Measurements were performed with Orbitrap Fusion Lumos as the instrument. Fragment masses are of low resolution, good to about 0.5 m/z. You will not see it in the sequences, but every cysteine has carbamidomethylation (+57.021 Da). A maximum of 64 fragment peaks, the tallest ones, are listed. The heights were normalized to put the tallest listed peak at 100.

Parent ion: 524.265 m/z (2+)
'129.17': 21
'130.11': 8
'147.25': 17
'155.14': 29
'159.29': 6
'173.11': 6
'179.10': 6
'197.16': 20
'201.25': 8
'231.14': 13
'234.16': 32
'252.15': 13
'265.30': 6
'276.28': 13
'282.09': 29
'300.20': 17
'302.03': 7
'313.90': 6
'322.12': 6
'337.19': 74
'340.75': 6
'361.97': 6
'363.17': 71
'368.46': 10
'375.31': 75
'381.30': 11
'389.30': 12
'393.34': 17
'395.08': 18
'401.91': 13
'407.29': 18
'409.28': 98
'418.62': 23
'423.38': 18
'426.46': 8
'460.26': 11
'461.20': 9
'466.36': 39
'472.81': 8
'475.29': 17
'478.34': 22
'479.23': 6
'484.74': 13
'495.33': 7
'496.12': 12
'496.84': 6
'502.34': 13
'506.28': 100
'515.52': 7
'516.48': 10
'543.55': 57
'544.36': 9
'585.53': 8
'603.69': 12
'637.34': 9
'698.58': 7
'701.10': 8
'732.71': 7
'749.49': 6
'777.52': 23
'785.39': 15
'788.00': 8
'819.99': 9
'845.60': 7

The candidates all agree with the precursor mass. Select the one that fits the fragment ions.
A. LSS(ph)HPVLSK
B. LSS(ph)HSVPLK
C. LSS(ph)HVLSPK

A. Matched b and y ions by option: 9 for A, 7 for B and 5 for C.

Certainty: 0.90
Not ruled out: LS(ph)SHPVLSK (0.05)
Ion assignments (first sequence):
- y1, 147.25
- y2, 234.16
- y5, 543.55
- y6^2, 340.75
- b2, 201.25
- b3, 368.46
- y1-H2O, 129.17
- y7-H3PO4, 749.49
- y7-H3PO4^2, 375.31
- b4-H3PO4, 407.29
- a2, 173.11
- p-H3PO4^2, 475.29
- p-H2O^2, 515.52
- y5 iso1, 544.36